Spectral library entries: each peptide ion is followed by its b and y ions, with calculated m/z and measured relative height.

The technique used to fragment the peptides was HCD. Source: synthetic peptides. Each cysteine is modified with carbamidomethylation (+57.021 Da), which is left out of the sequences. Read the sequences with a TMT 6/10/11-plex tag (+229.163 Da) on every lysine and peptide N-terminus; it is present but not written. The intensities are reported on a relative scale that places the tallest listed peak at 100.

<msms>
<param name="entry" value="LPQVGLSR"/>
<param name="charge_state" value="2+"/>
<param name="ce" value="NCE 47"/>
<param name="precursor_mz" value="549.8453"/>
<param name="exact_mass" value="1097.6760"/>
<MZ>175.119 262.151 343.254 375.235 378.722 432.257 440.307 531.325 568.366 659.383 667.434 724.456 756.436</MZ>
<abundance>92 18 100 5 1 15 5 14 34 7 6 15 52</abundance>
<label>"y1" "y2" "b1" "y3" "y7++" "y4" "b2" "y5" "b3" "y6" "b4" "b5" "y7"</label>
</msms>

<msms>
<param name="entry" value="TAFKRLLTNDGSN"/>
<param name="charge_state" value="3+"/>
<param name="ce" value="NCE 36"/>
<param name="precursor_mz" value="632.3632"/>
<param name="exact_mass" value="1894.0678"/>
<MZ>133.061 220.093 277.114 331.218 402.255 453.794 531.845 644.929 747.417 752.474 782.936 809.988 838.498 882.014</MZ>
<abundance>100 31 3 12 9 9 9 6 3 6 3 28 19 9</abundance>
<label>"y1" "y2" "y3" "b1" "b2" "b4++" "b5++" "b7++" "y11++" "b9++" "y12++" "b10++" "b11++" "b12++"</label>
</msms>

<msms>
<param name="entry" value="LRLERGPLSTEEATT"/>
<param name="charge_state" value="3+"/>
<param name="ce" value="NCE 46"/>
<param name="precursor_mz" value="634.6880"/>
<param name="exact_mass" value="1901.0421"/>
<MZ>120.066 221.113 250.181 343.254 371.245 449.295 477.806 499.355 526.332 582.874 626.390 676.914 741.435 805.957</MZ>
<abundance>100 39 6 13 7 10 7 10 10 9 15 17 71 36</abundance>
<label>"y1" "y2" "b2++" "b1" "b4++" "b5++" "b6++" "b2" "b7++" "b8++" "b9++" "b10++" "b11++" "b12++"</label>
</msms>

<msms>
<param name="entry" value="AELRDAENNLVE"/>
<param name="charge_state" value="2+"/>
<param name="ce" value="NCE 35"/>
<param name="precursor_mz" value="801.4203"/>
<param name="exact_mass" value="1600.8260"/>
<MZ>148.060 247.129 301.207 430.250 507.775 543.334 564.796 621.817 678.359 727.894 814.462 1014.542 1128.585 1172.591 1242.628 1301.633 1355.712</MZ>
<abundance>3 6 7 8 7 3 12 100 64 31 4 2 3 5 9 1 3</abundance>
<label>"y1" "y2" "b1" "b2" "b7++" "b3" "b8++" "b9++" "b10++" "b11++" "b5" "b7" "b8" "y10" "b9" "y11" "b10"</label>
</msms>

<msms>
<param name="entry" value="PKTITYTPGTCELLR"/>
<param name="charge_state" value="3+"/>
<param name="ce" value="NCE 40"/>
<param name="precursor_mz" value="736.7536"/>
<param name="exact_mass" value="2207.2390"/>
<MZ>175.119 288.203 342.744 393.268 401.287 449.810 473.245 500.334 530.330 581.865 632.389 684.481 690.360 709.426 759.950 785.529 791.408 848.429 898.613 904.487 941.519 945.482 1017.571 1046.530 1162.724 1209.593 1263.771 1310.641 1423.725 1524.773</MZ>
<abundance>100 9 14 62 20 38 7 72 8 45 41 7 8 9 4 10 10 32 8 4 4 95 7 27 16 18 8 25 6 6</abundance>
<label>"y1" "y2" "b2++" "b3++" "y3" "b4++" "y8++" "b5++" "y4" "b6++" "b7++" "b2" "y5" "b9++" "b10++" "b3" "y6" "y7" "b4" "b12++" "y14++" "y8" "b14++" "y9" "b6" "y10" "b7" "y11" "y12" "y13"</label>
</msms>

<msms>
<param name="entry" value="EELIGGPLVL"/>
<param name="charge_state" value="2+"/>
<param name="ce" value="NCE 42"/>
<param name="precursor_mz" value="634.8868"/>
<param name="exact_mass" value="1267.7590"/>
<MZ>132.102 231.170 359.213 488.255 601.339 714.424 771.445 828.466 925.519 1038.603</MZ>
<abundance>1 5 6 26 56 17 19 100 4 3</abundance>
<label>"y1" "y2" "b1" "b2" "b3" "b4" "b5" "b6" "b7" "b8"</label>
</msms>

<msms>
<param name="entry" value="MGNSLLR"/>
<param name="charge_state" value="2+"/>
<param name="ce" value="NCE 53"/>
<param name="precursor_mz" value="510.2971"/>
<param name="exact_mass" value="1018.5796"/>
<MZ>175.119 288.203 361.211 401.287 418.232 488.319 532.275 619.307 659.383</MZ>
<abundance>100 9 27 4 33 2 60 20 3</abundance>
<label>"y1" "y2" "b1" "y3" "b2" "y4" "b3" "b4" "y6"</label>
</msms>

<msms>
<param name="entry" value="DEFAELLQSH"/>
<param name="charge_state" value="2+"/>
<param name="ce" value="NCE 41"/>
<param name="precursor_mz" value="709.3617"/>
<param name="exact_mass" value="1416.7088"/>
<MZ>156.077 243.109 345.197 371.167 474.240 484.251 621.308 692.345 821.388 934.472 1047.556 1175.615</MZ>
<abundance>100 41 17 3 23 2 24 31 87 31 7 2</abundance>
<label>"y1" "y2" "b1" "y3" "b2" "y4" "b3" "b4" "b5" "b6" "b7" "b8"</label>
</msms>

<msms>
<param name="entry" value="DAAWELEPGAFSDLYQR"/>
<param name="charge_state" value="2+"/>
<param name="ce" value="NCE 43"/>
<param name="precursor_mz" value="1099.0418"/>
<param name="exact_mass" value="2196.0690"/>
<MZ>175.119 303.178 345.197 416.234 466.241 487.271 579.325 673.351 694.352 781.384 802.393 915.477 928.452 1044.520 1056.511 1153.564 1282.606 1395.690 1524.733</MZ>
<abundance>38 8 100 77 10 89 75 34 3 4 73 22 4 18 3 44 4 7 6</abundance>
<label>"y1" "y2" "b1" "b2" "y3" "b3" "y4" "b4" "y5" "y6" "b5" "b6" "y7" "b7" "y9" "y10" "y11" "y12" "y13"</label>
</msms>